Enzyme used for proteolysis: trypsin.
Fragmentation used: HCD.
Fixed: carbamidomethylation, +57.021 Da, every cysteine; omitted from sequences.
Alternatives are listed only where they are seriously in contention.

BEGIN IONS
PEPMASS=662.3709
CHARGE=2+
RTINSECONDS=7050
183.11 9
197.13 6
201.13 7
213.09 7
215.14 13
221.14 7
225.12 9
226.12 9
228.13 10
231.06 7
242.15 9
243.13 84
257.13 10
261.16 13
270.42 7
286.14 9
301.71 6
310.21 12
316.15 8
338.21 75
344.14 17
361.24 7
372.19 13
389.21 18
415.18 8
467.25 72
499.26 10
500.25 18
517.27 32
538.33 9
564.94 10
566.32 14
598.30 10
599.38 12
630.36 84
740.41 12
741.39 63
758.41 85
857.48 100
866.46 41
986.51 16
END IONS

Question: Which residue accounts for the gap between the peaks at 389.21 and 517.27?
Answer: gap=128.06; residue=glutamine (Q); residue mass=128.06

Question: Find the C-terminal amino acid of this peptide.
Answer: Residue: lysine (K).

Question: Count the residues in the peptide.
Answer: 11 residues.

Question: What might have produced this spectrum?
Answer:
* (pyro)-QLLEVQLQQNK [99%]

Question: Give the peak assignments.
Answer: 197.13 [a2]; 215.14 [int. LE-CO]; 225.12 [b2]; 228.13 [int. VQ]; 242.15 [int. QL]; 243.13 [int. LE]; 257.13 [int. QQ]; 261.16 [y2]; 310.21 [a3]; 338.21 [b3]; 372.19 [y3-NH3]; 389.21 [y3]; 467.25 [b4]; 500.25 [y4-NH3]; 517.27 [y4]; 566.32 [b5]; 630.36 [y5]; 741.39 [y6-NH3]; 758.41 [y6]; 857.48 [y7]; 986.51 [y8]

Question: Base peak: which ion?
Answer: Peak m/z 857.48 -> y7: the last 7 residues (VQLQQNK), charge 1+.

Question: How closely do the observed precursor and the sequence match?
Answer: The calculated value is m/z 662.3670, and the resulting error is +5.9 ppm.

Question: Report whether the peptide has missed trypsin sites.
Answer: No, none.